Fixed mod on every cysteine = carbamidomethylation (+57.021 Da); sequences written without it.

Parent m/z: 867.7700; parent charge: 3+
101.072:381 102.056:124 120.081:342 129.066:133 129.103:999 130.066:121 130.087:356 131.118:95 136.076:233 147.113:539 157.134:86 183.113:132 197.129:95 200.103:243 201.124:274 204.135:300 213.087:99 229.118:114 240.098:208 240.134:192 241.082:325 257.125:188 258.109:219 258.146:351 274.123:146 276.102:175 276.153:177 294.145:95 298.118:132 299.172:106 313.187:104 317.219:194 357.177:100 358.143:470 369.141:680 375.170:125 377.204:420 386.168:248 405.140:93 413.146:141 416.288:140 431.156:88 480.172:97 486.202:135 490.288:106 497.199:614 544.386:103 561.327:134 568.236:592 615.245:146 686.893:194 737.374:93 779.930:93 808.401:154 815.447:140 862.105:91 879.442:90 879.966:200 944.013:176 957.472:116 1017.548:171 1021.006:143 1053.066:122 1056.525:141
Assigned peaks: [(101.072, "Imm-Q"), (102.056, "Imm-E"), (120.081, "Imm-F"), (129.103, "y1-H2O"), (130.087, "y1-NH3"), (147.113, "y1"), (200.103, "int. QA"), (213.087, "a2"), (240.098, "int. EQ-H2O"), (241.082, "b2"), (257.125, "int. QQ"), (258.109, "int. EQ"), (258.146, "y2-H2O"), (276.153, "y2"), (313.187, "int. ALQ"), (369.141, "b3"), (377.204, "y3"), (386.168, "int. EQQ"), (480.172, "b4-NH3"), (490.288, "y4"), (497.199, "b4"), (561.327, "y5"), (568.236, "b5"), (686.893, "y12 2+"), (779.930, "y14 2+"), (815.447, "y15 2+"), (862.105, "precursor-NH3 3+"), (879.966, "y16 2+"), (944.013, "y17 2+"), (1017.548, "y18 2+"), (1021.006, "b18 2+"), (1053.066, "y19 2+"), (1056.525, "b19 2+")]
Suggested sequence: [Gln->pyro-Glu]-QEQQAFKEAADTERLALQALTEK, probable
Modifications: cyclisation to pyroglutamate on the N-terminus; Elemental formula: C112H181N31O40; Theoretical neutral mass: 2600.3082 Da; Share of listed intensity explained: 66%; Bonds covered: 14 of 22; Protein: Cytoskeleton-associated protein 4 (CKAP4, Q07065); Organism: Homo sapiens; Neutral mass: 2600.288 Da; Residues the ladder does not order: Q1-E2, A10-D11, T12-Q18

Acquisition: Sample: Homo sapiens. Conditions of this sample: material: primary fibroblasts; treatment: untreated control; extract: nuclear protein fraction; method: LC-MS/MS Q Exactive, data-dependent, label-free. Proteolysis: trypsin. Fragmentation mode: HCD.